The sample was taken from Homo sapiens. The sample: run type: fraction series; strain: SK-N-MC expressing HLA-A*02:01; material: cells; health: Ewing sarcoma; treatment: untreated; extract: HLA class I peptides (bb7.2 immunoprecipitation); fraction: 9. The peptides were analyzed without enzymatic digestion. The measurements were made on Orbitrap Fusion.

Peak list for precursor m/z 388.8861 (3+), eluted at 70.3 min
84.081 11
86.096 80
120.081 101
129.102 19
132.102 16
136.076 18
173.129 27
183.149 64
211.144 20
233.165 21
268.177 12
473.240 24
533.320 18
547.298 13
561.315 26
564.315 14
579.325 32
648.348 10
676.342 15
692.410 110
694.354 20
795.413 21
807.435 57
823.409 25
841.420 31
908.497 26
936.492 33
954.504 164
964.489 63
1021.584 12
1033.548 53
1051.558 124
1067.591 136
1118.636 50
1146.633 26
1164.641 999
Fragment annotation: 132.102 is y(1) +I, 564.315 is y(4) +RFE, 692.410 is y(5) +K, 807.435 is y(6) +D, 954.504 is y(7) +F, 1067.591 is y(8) +L, 211.144 is b(2) +PL, 473.240 is b(4) +FD, 1033.548 is b(8), 936.492 is y(7)-H2O, 183.149 is a(2), 1164.641 is p, 547.298 is int(FDKR), 561.315 is int(KRFE), 84.081 is Imm-K-NH3, 86.096 is Imm-L/I, 120.081 is Imm-F
First choice: PLFDKRFEI 99%
Chemical formula: C56H85N13O14
Explained intensity: 77%
Source protein: Nucleosome assembly protein 1-like 1 (NAP1L1, P55209)
Location: 112-120
Taxon: Homo sapiens